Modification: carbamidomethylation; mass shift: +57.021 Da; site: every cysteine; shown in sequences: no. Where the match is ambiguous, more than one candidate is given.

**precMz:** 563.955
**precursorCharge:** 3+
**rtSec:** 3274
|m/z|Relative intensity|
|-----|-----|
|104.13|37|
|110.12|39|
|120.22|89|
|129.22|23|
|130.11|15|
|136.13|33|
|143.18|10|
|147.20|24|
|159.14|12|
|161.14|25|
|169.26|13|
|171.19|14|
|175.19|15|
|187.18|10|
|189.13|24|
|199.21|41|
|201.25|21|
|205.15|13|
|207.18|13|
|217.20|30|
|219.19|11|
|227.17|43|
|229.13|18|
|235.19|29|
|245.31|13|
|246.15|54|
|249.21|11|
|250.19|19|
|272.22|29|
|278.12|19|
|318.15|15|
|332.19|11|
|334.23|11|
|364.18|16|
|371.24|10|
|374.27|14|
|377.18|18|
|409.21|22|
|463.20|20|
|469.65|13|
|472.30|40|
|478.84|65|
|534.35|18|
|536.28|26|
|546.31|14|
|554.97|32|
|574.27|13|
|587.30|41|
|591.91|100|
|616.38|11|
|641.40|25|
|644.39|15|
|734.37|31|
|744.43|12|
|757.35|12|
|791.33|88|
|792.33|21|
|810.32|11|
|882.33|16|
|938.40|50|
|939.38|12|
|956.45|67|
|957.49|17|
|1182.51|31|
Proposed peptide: MNYVPEPDKIEAGVK, 98%
Modified residues: none
Explained intensity: 36%
Order taken from the database: M1-Y3, P5-E6, P7-D8, I10-E11, A12-V14
Fragment matches:
* 104.13 = immonium M
* 136.13 = immonium Y
* 147.20 = y1
* 229.13 = y2-NH3 or b2-NH3
* 246.15 = y2 or b2
* 374.27 = y4
* 409.21 = b3
* 478.84 = y9^2+
* 587.30 = b5-H2O
* 591.91 = y11^2+
* 616.38 = y6
* 641.40 = y12^2+
* 734.37 = b6
* 744.43 = y7
* 956.45 = y9
* 957.49 = y9 isotope
* 1182.51 = y11

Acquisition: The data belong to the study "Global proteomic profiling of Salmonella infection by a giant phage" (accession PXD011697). Taxonomy: Salmonella phage SPN3US. Experimental condition: material: cells; medium: M9CA medium with glucose. Enzyme: trypsin. The mass spectrometer was Orbitrap Fusion Lumos. Expect fragment mass errors of up to 0.5 m/z.